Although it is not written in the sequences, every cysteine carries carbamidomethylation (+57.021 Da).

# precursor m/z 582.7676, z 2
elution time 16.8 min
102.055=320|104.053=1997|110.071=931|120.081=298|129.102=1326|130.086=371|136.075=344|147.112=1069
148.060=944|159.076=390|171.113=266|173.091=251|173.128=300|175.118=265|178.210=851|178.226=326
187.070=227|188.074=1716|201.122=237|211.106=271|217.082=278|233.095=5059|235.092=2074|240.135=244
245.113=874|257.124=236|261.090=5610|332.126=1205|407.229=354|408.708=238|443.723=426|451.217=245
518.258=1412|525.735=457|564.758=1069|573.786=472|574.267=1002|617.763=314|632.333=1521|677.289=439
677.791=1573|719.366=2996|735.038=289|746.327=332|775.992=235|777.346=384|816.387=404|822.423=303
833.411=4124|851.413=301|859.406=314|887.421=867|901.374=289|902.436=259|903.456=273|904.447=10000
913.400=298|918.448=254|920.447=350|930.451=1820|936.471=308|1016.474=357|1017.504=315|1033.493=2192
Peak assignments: 102.055 [imm E], 104.053 [imm M], 148.060 [y1], 159.076 [internal-AS], 217.082 [y2-H2O], 233.095 [a2], 235.092 [y2], 261.090 [b2], 332.126 [b3], 443.723 [y9-H2O^2+], 632.333 [y6], 719.366 [y7], 746.327 [b7], 816.387 [y8-NH3], 833.411 [y8], 859.406 [b8], 887.421 [y9-NH3], 904.447 [y9], 930.451 [b9], 1016.474 [y10-NH3], 1033.493 [y10]
Peptide: MEANSGRLASE, almost certain, 99%
Mods: none
Molecular formula: C45H77N15O19S
Calculated monoisotopic mass: 1163.5241 Da
Precursor mass error: -3.0 ppm
Share of listed intensity explained: 66%
Bonds covered: 9 of 10
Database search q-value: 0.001
Peptide ends: one end was not made by the enzyme

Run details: The sample: run type: standard; material: synthetic tryptic peptide pool. Mass spectrometer: Orbitrap Fusion ETD. Fragmentation method: HCD. The peptides are synthetic standards.